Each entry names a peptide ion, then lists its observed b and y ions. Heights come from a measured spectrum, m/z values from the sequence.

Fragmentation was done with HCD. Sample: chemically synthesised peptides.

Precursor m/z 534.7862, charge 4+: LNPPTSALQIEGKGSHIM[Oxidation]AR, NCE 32
mz:175.119 ab:9 [y1], mz:228.134 ab:28 [b2], mz:325.187 ab:3 [b3], mz:393.191 ab:6 [y3], mz:394.198 ab:6 [y7++]
mz:405.549 ab:5 [y11+++], mz:448.235 ab:3 [y12+++], mz:458.245 ab:4 [y8++], mz:486.756 ab:18 [y9++], mz:509.608 ab:4 [y14+++]
mz:551.277 ab:15 [y10++], mz:572.302 ab:5 [y16+++], mz:604.653 ab:39 [y17+++], mz:607.819 ab:18 [y11++], mz:610.320 ab:8 [b6]
mz:630.996 ab:8 [b18+++], mz:637.004 ab:100 [y18+++], mz:643.334 ab:4 [y5], mz:671.848 ab:9 [y12++], mz:728.390 ab:6 [y13++]
mz:730.366 ab:4 [y6], mz:787.388 ab:7 [y7], mz:807.425 ab:5 [y15++], mz:857.949 ab:4 [y16++], mz:906.475 ab:6 [y17++]
mz:972.504 ab:4 [y9]

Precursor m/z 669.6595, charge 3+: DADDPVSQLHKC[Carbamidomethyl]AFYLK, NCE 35
mz:147.113 ab:45 [y1], mz:187.071 ab:100 [b2], mz:260.197 ab:32 [y2], mz:302.098 ab:46 [b3], mz:417.125 ab:15 [b4]
mz:423.260 ab:19 [y3], mz:465.249 ab:2 [y7++], mz:533.779 ab:8 [y8++], mz:570.329 ab:5 [y4], mz:590.321 ab:5 [y9++]
mz:641.366 ab:6 [y5], mz:654.350 ab:5 [y10++], mz:697.866 ab:45 [y11++], mz:747.400 ab:20 [y12++], mz:795.927 ab:73 [y13++]
mz:801.396 ab:16 [y6], mz:853.440 ab:10 [y14++], mz:910.954 ab:14 [y15++], mz:929.491 ab:13 [y7], mz:1066.550 ab:16 [y8]
mz:1179.634 ab:7 [y9], mz:1307.693 ab:2 [y10], mz:1394.725 ab:5 [y11]

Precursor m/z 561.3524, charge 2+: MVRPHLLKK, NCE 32
mz:147.113 ab:53 [y1], mz:231.116 ab:2 [b2], mz:275.208 ab:43 [y2], mz:311.168 ab:18 [b5++], mz:367.710 ab:43 [b6++]
mz:387.217 ab:24 [b3], mz:388.292 ab:13 [y3], mz:424.252 ab:17 [b7++], mz:488.300 ab:36 [b8++], mz:501.376 ab:7 [y4]
mz:621.329 ab:43 [b5], mz:734.413 ab:51 [b6], mz:735.488 ab:6 [y6], mz:847.497 ab:100 [b7], mz:891.589 ab:3 [y7]
mz:975.592 ab:40 [b8], mz:990.657 ab:2 [y8]

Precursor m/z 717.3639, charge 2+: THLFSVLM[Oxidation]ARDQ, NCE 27
mz:147.076 ab:10 [y1], mz:239.114 ab:100 [b2], mz:262.103 ab:2 [y2], mz:352.198 ab:71 [b3], mz:418.204 ab:4 [y3]
mz:489.242 ab:8 [y4], mz:499.266 ab:16 [b4], mz:586.298 ab:7 [b5], mz:586.816 ab:3 [b10++], mz:598.311 ab:1 [y10++]
mz:636.277 ab:11 [y5], mz:644.329 ab:4 [b11++], mz:666.840 ab:16 [y11++], mz:685.367 ab:41 [b6], mz:749.361 ab:23 [y6]
mz:798.451 ab:5 [b7], mz:848.429 ab:12 [y7], mz:935.461 ab:40 [y8], mz:945.486 ab:2 [b8], mz:1016.523 ab:2 [b9]
mz:1082.530 ab:69 [y9], mz:1195.614 ab:65 [y10]

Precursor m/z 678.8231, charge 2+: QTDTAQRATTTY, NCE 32
mz:182.081 ab:88 [y1], mz:230.114 ab:30 [b2], mz:283.129 ab:100 [y2], mz:345.140 ab:7 [b3], mz:356.685 ab:2 [y6++]
mz:384.177 ab:9 [y3], mz:436.715 ab:2 [b8++], mz:446.188 ab:4 [b4], mz:456.233 ab:7 [y8++], mz:485.224 ab:3 [y4]
mz:487.239 ab:4 [b9++], mz:517.225 ab:4 [b5], mz:537.762 ab:3 [b10++], mz:588.286 ab:20 [b11++], mz:645.284 ab:1 [b6]
mz:712.362 ab:38 [y6], mz:801.385 ab:11 [b7], mz:840.421 ab:47 [y7], mz:872.422 ab:8 [b8], mz:911.458 ab:55 [y8]
mz:973.470 ab:17 [b9], mz:1012.506 ab:54 [y9], mz:1074.517 ab:15 [b10], mz:1127.533 ab:74 [y10], mz:1175.565 ab:4 [b11]
mz:1228.580 ab:18 [y11]

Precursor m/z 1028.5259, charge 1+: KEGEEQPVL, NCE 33
mz:231.170 ab:12 [y2], mz:258.145 ab:12 [b2], mz:328.223 ab:34 [y3], mz:444.209 ab:11 [b4], mz:573.251 ab:24 [b5]
mz:701.310 ab:100 [b6], mz:798.363 ab:22 [b7], mz:897.431 ab:30 [b8]

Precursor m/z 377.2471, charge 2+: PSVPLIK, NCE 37
mz:147.113 ab:91 [y1], mz:185.092 ab:65 [b2], mz:235.670 ab:3 [y4++], mz:260.197 ab:100 [y2], mz:284.160 ab:52 [b3]
mz:373.281 ab:18 [y3], mz:381.213 ab:34 [b4], mz:470.334 ab:76 [y4], mz:494.297 ab:4 [b5], mz:569.402 ab:4 [y5]
mz:656.434 ab:6 [y6]

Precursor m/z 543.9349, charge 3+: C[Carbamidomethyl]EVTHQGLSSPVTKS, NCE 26
mz:106.050 ab:39 [y1], mz:234.145 ab:26 [y2], mz:266.160 ab:38 [y5++], mz:290.081 ab:67 [b2], mz:309.676 ab:14 [y6++]
mz:335.193 ab:26 [y3], mz:353.193 ab:9 [y7++], mz:378.161 ab:39 [b6++], mz:389.149 ab:10 [b3], mz:406.671 ab:40 [b7++]
mz:463.213 ab:37 [b8++], mz:502.275 ab:13 [y10++], mz:506.729 ab:23 [b9++], mz:531.314 ab:80 [y5], mz:550.245 ab:14 [b10++]
mz:570.804 ab:15 [y11++], mz:598.772 ab:17 [b11++], mz:618.346 ab:37 [y6], mz:621.328 ab:48 [y12++], mz:627.255 ab:15 [b5]
mz:648.306 ab:21 [b12++], mz:670.862 ab:100 [y13++], mz:705.378 ab:86 [y7], mz:735.383 ab:26 [y14++], mz:812.336 ab:16 [b7]
mz:875.483 ab:32 [y9], mz:1099.484 ab:18 [b10]

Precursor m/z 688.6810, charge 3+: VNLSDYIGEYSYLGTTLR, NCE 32
mz:175.119 ab:31 [y1], mz:214.119 ab:76 [b2], mz:288.203 ab:12 [y2], mz:327.203 ab:14 [b3], mz:490.298 ab:8 [y4]
mz:547.320 ab:100 [y5], mz:660.404 ab:65 [y6], mz:692.325 ab:16 [b6], mz:823.467 ab:31 [y7], mz:910.499 ab:29 [y8]
mz:991.473 ab:19 [b9], mz:1073.563 ab:18 [y9], mz:1259.627 ab:21 [y11]

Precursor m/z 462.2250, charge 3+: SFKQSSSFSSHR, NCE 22
mz:156.593 ab:2 [y2++], mz:175.119 ab:7 [y1], mz:200.109 ab:3 [y3++], mz:235.108 ab:15 [b2], mz:243.625 ab:17 [y4++]
mz:312.178 ab:7 [y2], mz:317.159 ab:31 [y5++], mz:333.166 ab:5 [b6++], mz:360.675 ab:20 [y6++], mz:363.203 ab:3 [b3]
mz:376.682 ab:6 [b7++], mz:399.210 ab:31 [y3], mz:404.191 ab:6 [y7++], mz:447.707 ab:9 [y8++], mz:450.217 ab:47 [b8++]
mz:486.242 ab:100 [y4], mz:491.261 ab:4 [b4], mz:493.733 ab:8 [b9++], mz:511.736 ab:17 [y9++], mz:575.784 ab:71 [y10++]
mz:578.293 ab:6 [b5], mz:605.778 ab:4 [b11++], mz:633.310 ab:32 [y5], mz:649.318 ab:7 [y11++], mz:665.325 ab:11 [b6]
mz:720.342 ab:19 [y6], mz:752.357 ab:24 [b7], mz:807.374 ab:2 [y7], mz:894.406 ab:2 [y8], mz:899.426 ab:4 [b8]

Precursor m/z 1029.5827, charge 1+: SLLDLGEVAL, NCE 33
mz:201.123 ab:89 [b2], mz:203.139 ab:9 [y2], mz:314.207 ab:24 [b3], mz:429.234 ab:100 [b4], mz:542.318 ab:19 [b5]
mz:599.340 ab:29 [b6], mz:728.383 ab:32 [b7], mz:827.451 ab:7 [b8]

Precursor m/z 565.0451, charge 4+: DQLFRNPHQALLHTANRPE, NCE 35
mz:148.060 ab:29 [y1], mz:244.093 ab:100 [b2], mz:245.113 ab:37 [y2], mz:330.677 ab:1 [b5++], mz:344.175 ab:4 [y6++]
mz:357.177 ab:10 [b3], mz:379.525 ab:1 [b9+++], mz:387.698 ab:6 [b6++], mz:401.214 ab:8 [y3], mz:403.204 ab:1 [b10+++]
mz:412.704 ab:35 [y7++], mz:436.225 ab:1 [b7++], mz:462.913 ab:4 [y12+++], mz:469.246 ab:6 [y8++], mz:495.264 ab:6 [y13+++]
mz:504.754 ab:15 [b8++], mz:515.257 ab:32 [y4], mz:524.279 ab:4 [b13+++], mz:525.788 ab:4 [y9++], mz:557.962 ab:2 [b14+++]
mz:561.307 ab:8 [y10++], mz:568.783 ab:42 [b9++], mz:585.312 ab:4 [y15+++], mz:586.294 ab:62 [y5], mz:604.302 ab:70 [b10++]
mz:625.336 ab:7 [y11++], mz:634.334 ab:8 [y16+++], mz:660.346 ab:12 [b5], mz:660.844 ab:24 [b11++], mz:672.029 ab:10 [y17+++]
mz:687.342 ab:80 [y6], mz:693.865 ab:4 [y12++], mz:717.386 ab:7 [b12++], mz:742.392 ab:2 [y13++], mz:774.389 ab:27 [b6]
mz:824.401 ab:27 [y7], mz:871.442 ab:1 [b7], mz:877.464 ab:1 [y15++], mz:937.485 ab:9 [y8], mz:1008.501 ab:5 [b8]
mz:1050.569 ab:3 [y9], mz:1121.606 ab:2 [y10]

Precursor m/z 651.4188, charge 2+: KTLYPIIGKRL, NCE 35
mz:132.102 ab:1 [y1], mz:230.150 ab:5 [b2], mz:288.203 ab:2 [y2], mz:343.234 ab:4 [b3], mz:398.774 ab:8 [y7++]
mz:416.298 ab:1 [y3], mz:473.319 ab:8 [y4], mz:480.305 ab:3 [y8++], mz:506.297 ab:6 [b4], mz:536.847 ab:1 [y9++]
mz:585.872 ab:1 [b10++], mz:586.404 ab:8 [y5], mz:603.350 ab:1 [b5], mz:699.488 ab:5 [y6], mz:796.540 ab:100 [y7]
mz:959.604 ab:30 [y8], mz:1072.688 ab:21 [y9], mz:1173.735 ab:18 [y10]